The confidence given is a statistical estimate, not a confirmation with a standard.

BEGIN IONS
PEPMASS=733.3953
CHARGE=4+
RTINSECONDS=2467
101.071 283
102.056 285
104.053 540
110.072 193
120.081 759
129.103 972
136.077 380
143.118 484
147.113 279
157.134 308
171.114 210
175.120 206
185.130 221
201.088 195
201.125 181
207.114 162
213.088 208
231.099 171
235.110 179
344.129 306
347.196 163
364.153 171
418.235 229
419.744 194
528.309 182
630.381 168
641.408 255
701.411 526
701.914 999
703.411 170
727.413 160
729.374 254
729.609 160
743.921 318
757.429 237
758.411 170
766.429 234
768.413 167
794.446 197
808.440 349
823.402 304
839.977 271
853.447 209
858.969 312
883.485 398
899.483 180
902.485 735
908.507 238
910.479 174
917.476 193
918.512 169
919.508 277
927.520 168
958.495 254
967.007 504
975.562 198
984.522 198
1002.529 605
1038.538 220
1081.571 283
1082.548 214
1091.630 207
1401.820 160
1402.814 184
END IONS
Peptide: VKTQAIQSAAESTEMLLRIDDVIAAEK, firm, 99%
Modified residues: none | Theoretical neutral mass: 2929.5430 Da | Matched intensity: 41% | Cleavages seen: 14 of 26 | Order not shown by the fragments: V1-A5, S8-A9, M15-D20, V22-I23, A25-E26
What each peak is: [(101.071, "Q immonium"), (102.056, "E immonium"), (104.053, "M immonium"), (129.103, "y(1)-H2O"), (147.113, "y(1)"), (347.196, "y(3)"), (418.235, "y(4)"), (419.744, "b(8)-H2O++"), (528.309, "b(5)"), (630.381, "y(6)"), (641.408, "b(6)"), (727.413, "y(7)-H2O"), (729.374, "b(20)+++"), (743.921, "y(13)++"), (808.440, "y(14)++"), (858.969, "y(15)++"), (902.485, "y(16)++"), (927.520, "b(9)"), (958.495, "y(17)-NH3++"), (967.007, "y(17)++"), (1002.529, "y(18)++"), (1081.571, "y(20)++")]

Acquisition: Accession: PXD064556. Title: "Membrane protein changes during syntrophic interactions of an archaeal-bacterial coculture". The study covers Nitratidesulfovibrio vulgaris str. Hildenborough and Methanococcus maripaludis S2. Conditions of this sample: material: whole cells; medium: CCMA medium, anaerobic, 37 °C; time: stationary phase. Protein digestion was performed with trypsin. Instrument = Orbitrap Exploris 480; fragmentation = HCD.